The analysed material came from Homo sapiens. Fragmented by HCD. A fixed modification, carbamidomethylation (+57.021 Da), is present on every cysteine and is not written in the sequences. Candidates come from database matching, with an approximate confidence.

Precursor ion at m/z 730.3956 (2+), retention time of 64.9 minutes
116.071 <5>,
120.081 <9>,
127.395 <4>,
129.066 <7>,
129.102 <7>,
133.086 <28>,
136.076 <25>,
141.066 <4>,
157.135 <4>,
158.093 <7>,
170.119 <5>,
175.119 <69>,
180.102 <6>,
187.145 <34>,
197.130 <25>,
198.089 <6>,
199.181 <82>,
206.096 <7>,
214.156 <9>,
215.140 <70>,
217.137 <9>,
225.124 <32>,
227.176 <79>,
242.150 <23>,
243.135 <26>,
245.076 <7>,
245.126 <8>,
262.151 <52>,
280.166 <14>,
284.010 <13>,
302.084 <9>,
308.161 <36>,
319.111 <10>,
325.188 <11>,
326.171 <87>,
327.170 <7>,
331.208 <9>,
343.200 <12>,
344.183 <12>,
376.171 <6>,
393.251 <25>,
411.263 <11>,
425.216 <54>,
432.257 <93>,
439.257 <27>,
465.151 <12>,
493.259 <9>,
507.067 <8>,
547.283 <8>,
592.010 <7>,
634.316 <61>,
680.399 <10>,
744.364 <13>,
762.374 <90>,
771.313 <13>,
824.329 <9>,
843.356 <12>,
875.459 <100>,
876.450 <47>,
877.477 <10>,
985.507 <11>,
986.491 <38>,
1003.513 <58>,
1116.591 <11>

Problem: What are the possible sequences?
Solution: ELTLQIQSDTGVR 99%

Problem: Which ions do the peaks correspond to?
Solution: 175.12 [y1]; 331.21 [y3]; 432.26 [y4]; 547.28 [y5]; 634.32 [y6]; 762.37 [y7]; 875.46 [y8]; 1003.51 [y9]; 1116.59 [y10]; 243.14 [b2]; 344.18 [b3]; 158.09 [y1-NH3]; 744.36 [y7-H2O]; 985.51 [y9-H2O]; 986.49 [y9-NH3]; 493.26 [y9-H2O++]; 225.12 [b2-H2O]; 326.17 [b3-H2O]; 439.26 [b4-H2O]; 680.40 [b6-H2O]; 215.14 [a2]; 214.16 [int LQ-CO]; 242.15 [int LQ]; 325.19 [int TLQ-H2O]; 343.20 [int TLQ]

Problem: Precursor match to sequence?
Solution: +6.0 ppm, based on a calculated m/z of 730.3912.

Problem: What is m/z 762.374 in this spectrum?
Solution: At m/z 762.374 the ion is y7, which denotes the last 7 residues (QSDTGVR), charge 1+.